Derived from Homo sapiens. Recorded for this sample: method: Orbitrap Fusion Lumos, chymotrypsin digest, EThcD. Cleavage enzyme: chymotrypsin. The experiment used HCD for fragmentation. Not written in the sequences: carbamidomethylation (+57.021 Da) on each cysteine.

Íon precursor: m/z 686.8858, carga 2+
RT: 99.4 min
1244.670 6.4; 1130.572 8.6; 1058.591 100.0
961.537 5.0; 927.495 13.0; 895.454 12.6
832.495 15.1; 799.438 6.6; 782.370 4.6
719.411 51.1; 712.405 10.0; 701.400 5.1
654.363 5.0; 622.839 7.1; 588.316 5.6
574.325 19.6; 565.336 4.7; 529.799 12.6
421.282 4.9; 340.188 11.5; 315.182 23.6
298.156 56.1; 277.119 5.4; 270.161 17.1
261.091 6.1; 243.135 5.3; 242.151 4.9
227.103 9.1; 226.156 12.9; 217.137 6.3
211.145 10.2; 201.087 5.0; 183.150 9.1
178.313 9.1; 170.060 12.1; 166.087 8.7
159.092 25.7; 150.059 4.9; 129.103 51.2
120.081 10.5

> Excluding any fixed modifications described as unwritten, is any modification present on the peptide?
Nope.

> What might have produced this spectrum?
KWPELPKFSQL
P(correct): 99%

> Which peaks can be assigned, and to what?
1058.591 y9 | 298.156 b2-17 | 719.411 y6 | 159.092 W immonium | 315.182 b2 | 832.495 y7 | 226.156 int(PK) | 529.799 y9^2 | 340.188 int(PEL) | 120.081 F immonium | 211.145 int(LP) | 712.405 int(PELPKF) | 227.103 int(PE) | 183.150 int(LP-28) | 622.839 y10^2 | 1244.670 y10 | 588.316 int(PKFSQ) | 243.135 y2-17 | 701.400 y6-18 | 654.363 b5 | 961.537 y8 | 242.151 y2-18 | 565.336 int(PELPK)

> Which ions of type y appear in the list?
y6, y7, y8, y9 and y10.

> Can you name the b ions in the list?
b2 and b5.